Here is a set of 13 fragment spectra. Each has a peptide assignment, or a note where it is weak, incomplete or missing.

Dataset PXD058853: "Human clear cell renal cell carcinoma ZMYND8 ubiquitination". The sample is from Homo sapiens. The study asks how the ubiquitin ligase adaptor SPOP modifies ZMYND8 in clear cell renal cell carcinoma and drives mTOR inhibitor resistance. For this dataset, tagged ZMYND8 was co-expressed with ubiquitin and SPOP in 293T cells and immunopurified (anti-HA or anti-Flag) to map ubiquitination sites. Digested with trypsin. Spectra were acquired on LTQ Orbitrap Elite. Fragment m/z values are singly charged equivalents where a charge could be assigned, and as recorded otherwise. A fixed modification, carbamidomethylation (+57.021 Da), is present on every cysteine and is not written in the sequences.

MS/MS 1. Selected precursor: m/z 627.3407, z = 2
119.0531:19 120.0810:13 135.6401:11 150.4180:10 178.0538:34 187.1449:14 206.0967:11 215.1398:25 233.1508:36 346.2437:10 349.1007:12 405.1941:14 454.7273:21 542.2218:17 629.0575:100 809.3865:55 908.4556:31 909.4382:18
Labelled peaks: y2-H2O (215.14) | y2 (233.15) | b8++ (405.19) | b9++ (454.73) | b5 (542.22) | b8 (809.39) | b9 (908.46)
Proposed peptides:
1) SHSTEPGLVLTL [0.85]
2) another sequence or form [0.15]
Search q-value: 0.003; Species: Homo sapiens; Residues the ladder does not order: S1-E5, P6-L8, T11-L12

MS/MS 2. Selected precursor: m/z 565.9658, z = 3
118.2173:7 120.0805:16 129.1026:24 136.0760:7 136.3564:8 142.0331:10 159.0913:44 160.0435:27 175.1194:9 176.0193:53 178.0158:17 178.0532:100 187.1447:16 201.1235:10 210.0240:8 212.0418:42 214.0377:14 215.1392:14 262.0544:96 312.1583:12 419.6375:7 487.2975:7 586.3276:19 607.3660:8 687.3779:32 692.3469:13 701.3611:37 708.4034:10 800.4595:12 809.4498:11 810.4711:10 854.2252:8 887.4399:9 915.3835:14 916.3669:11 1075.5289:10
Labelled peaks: imm(W) (159.09) | y1 (175.12) | y5 (586.33) | y6 (701.36) | b7 (708.40) | b8 (809.45) | y7 (887.44) | y9 (1075.53)
Proposed peptides:
1) GQKPPLSTWDNSPLR [0.90]
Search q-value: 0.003; Species: Homo sapiens; Residues the ladder does not order: G1-L6, N11-L14

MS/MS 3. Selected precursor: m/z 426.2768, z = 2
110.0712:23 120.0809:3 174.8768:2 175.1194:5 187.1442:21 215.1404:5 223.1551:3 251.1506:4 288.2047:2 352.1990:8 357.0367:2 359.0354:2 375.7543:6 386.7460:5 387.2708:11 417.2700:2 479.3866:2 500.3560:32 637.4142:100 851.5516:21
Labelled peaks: imm(H) (110.07) | y1 (175.12) | a2 (187.14) | b2 (215.14) | int. LH-CO (223.16) | int. LH (251.15) | y2 (288.20) | b3 (352.20) | y6++ (375.75) | y3 (387.27) | p-H2O++ (417.27) | y4 (500.36) | y5 (637.41) | p (851.55)
Proposed peptides:
1) TLHLVLR [0.99]
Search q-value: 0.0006; Residues the ladder does not order: none

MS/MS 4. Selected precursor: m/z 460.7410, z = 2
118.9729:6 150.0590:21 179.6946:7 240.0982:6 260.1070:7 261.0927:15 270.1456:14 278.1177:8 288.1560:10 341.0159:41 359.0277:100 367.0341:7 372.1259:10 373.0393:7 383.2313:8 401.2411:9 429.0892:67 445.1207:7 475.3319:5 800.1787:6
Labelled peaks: y1 (150.06) | y2-H2O (260.11) | y2-NH3 (261.09) | b3-H2O (270.15) | y2 (278.12) | b3 (288.16) | b4-H2O (383.23) | b4 (401.24)
Proposed peptides:
1) TSVLLEQM [0.99]
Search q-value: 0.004; Species: Homo sapiens; Residues the ladder does not order: T1-V3, L5-E6

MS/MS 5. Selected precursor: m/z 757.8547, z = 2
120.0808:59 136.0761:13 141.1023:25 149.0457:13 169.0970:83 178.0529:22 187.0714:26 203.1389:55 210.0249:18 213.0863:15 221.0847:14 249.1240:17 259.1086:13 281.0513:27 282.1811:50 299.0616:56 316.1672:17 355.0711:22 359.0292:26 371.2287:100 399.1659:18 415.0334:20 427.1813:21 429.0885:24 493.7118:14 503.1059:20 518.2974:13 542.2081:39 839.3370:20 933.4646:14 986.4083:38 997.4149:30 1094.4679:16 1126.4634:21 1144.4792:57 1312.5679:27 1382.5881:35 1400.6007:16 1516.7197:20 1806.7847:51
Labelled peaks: imm(F) (120.08) | y2 (203.14) | int. PAL (282.18) | int. AFP (316.17) | y4 (371.23) | int. PDVD (427.18) | y5 (518.30) | int. PDVDD (542.21) | b10 (997.41) | b11-H2O (1126.46) | b11 (1144.48) | b13 (1312.57)
Proposed peptides:
1) SAPDVDDPEAFPALA [0.60]
2) another sequence or form [0.40]

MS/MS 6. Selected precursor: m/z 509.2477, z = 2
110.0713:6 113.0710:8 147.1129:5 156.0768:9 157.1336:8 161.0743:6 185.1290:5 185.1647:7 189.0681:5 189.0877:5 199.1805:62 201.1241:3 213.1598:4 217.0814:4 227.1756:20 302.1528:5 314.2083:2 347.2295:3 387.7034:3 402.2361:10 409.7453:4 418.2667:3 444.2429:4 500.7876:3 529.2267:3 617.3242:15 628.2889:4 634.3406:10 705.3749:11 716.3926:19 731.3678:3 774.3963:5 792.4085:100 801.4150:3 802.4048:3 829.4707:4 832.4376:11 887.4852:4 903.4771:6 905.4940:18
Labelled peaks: -
Proposed peptides: no peptide assigned

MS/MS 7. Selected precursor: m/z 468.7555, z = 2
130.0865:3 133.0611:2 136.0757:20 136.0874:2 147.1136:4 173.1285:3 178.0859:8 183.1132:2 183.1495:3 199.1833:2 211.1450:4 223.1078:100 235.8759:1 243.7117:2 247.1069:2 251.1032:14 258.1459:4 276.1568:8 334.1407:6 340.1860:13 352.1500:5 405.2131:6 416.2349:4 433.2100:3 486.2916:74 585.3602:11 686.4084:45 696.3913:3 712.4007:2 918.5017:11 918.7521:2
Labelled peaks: y1-NH3 (130.09) | imm(Y) (136.08) | y1 (147.11) | int. PL-CO (183.15) | int. PL (211.15) | a2 (223.11) | b2 (251.10) | y2-H2O (258.15) | y2 (276.16) | b3-H2O (334.14) | int. PLE (340.19) | b3 (352.15) | y7-H2O++ (416.23) | b4-H2O (433.21) | y4 (486.29) | y5 (585.36) | y6 (686.41)
Proposed peptides:
1) SYTVPLEK [0.99]
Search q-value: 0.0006; Species: Homo sapiens; Residues the ladder does not order: S1-Y2, P5-L6

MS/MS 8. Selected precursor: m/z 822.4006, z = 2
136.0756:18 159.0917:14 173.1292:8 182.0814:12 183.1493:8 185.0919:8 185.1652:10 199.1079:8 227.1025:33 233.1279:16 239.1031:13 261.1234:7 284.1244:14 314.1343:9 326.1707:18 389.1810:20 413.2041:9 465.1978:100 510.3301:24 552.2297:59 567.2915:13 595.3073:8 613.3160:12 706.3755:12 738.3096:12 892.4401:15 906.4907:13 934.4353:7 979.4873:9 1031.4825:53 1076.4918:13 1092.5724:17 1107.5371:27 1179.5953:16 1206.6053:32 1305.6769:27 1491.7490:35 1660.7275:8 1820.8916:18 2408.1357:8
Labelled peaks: imm(Y) (136.08) | imm(W) (159.09) | a2 (173.13) | y1 (182.08) | int. SP (185.09) | int. TP (199.11) | int. PE (227.10) | y2 (239.10) | int. PEG (284.12) | int. SPE (314.13) | int. PID (326.17) | int. PIDS (413.20) | y4 (465.20) | y5 (552.23) | int. PPVWS (567.29) | b6-H2O (595.31) | b6 (613.32) | y6 (738.31) | b9 (906.49) | y8 (934.44) | y9 (1031.48) | b10 (1092.57) | b11 (1179.60)
Proposed peptides:
1) VTPIDSPPVWSPEGY [0.98]
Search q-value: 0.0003; Species: Homo sapiens; Residues the ladder does not order: V1-S6, P8-V9, P12-E13

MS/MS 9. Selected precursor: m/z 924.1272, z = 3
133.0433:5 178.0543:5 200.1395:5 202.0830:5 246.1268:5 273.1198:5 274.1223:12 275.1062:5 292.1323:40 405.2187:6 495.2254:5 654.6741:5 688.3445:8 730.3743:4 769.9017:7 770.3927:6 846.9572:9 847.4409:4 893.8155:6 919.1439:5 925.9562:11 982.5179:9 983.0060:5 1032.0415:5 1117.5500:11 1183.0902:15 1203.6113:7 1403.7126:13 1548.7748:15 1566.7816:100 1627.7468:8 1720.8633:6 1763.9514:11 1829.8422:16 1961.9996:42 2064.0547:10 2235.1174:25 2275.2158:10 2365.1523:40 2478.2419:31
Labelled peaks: -
Proposed peptides: not identified

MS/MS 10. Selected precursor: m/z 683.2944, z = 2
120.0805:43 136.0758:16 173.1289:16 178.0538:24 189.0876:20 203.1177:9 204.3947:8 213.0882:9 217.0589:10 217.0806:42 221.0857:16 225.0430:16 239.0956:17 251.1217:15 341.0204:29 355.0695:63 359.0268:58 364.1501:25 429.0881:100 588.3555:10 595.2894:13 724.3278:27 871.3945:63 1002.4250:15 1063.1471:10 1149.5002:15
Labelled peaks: imm(F) (120.08) | a2 (189.09) | b2 (217.08) | b3 (364.15) | y5 (595.29) | y6 (724.33) | y7 (871.39) | y8 (1002.43) | y9 (1149.50)
Proposed peptides:
1) SEFMFEEGSFR [0.99]
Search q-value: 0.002; Residues the ladder does not order: S1-E2, E7-R11

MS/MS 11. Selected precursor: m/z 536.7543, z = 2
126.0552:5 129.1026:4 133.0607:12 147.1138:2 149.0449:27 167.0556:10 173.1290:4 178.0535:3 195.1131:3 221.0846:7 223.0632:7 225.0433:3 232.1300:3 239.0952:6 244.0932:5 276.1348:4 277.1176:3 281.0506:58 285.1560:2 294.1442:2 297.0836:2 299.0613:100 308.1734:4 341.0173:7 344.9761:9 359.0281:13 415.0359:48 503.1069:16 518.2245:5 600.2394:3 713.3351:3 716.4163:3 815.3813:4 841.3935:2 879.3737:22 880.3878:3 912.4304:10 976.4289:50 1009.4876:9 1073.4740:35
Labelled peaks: y1 (133.06) | y2 (232.13) | b7 (600.24) | b8 (713.34) | b9 (841.39)
Proposed peptides:
1) QGGQGDGIQVN [0.55]
2) another sequence or form [0.45]

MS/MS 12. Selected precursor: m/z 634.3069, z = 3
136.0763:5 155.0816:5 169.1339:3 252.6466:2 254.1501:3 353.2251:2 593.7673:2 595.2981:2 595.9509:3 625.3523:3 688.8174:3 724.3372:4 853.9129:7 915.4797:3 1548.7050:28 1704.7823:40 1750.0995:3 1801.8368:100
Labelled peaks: int. PG (155.08) | a2 (169.13) | b3 (254.15) | b4 (353.23) | y11++ (688.82) | y12++ (724.34) | y13 (1548.71) | y15 (1704.78) | y16 (1801.84)
Proposed peptides:
1) VPGVTAIELGEETCTFR + a sodium ion in place of a proton (+21.982 Da) (site open) [0.40]
2) another sequence or form [0.60]

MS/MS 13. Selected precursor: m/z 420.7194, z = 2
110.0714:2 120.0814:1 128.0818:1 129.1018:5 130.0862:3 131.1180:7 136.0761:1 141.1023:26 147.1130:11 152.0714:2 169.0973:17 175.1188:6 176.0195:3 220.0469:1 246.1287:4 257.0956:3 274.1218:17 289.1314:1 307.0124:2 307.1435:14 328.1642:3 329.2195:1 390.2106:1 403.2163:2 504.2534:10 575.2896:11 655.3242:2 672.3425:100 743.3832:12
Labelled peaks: a2 (141.10) | b2 (169.10) | y1 (175.12) | y6-NH3++ (328.16) | y3 (390.21) | y4 (504.25) | y5 (575.29) | y6 (672.34) | y7 (743.38)
Proposed peptides:
1) PAPANTNR [0.99]
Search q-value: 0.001; Species: Homo sapiens; Residues the ladder does not order: T6-N7